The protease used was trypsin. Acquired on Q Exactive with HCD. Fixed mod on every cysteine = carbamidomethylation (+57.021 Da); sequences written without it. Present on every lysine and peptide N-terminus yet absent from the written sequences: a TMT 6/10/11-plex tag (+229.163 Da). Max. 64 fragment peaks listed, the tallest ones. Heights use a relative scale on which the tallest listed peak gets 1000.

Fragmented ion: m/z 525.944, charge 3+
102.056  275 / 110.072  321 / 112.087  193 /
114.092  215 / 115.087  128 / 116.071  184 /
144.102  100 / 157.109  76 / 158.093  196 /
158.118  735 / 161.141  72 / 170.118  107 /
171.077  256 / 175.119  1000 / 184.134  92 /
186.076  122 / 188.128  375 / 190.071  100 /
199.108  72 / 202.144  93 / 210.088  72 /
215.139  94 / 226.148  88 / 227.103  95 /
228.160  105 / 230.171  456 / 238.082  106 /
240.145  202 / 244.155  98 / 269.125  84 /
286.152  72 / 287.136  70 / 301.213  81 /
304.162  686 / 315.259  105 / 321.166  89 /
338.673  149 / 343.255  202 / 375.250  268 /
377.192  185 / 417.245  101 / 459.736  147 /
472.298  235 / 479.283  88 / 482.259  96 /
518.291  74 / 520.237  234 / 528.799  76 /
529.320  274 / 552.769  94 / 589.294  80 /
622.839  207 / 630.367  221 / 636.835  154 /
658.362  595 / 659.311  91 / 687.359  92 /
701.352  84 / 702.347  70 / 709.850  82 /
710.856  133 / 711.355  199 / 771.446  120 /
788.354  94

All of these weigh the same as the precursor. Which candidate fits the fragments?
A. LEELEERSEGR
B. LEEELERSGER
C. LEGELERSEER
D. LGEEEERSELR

C = LEGELERSEER.

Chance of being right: 0.99
Annotation: y1 = 175.119, y2 = 304.162, y4 = 520.237, y5^2+ = 338.673, y7^2+ = 459.736, y9^2+ = 552.769, b1 = 343.255, b2 = 472.298, b3 = 529.320, b4 = 658.362, b5 = 771.446, b7^2+ = 528.799, b9^2+ = 636.835, b10^2+ = 701.352, y1-H2O = 157.109, y1-NH3 = 158.093, y2-H2O = 286.152, y2-NH3 = 287.136, y5-NH3 = 659.311, y6-NH3 = 788.354, a1 = 315.259, a4 = 630.367, imm(E) = 102.056, imm(R-NH3) = 112.087, tag ion = 230.171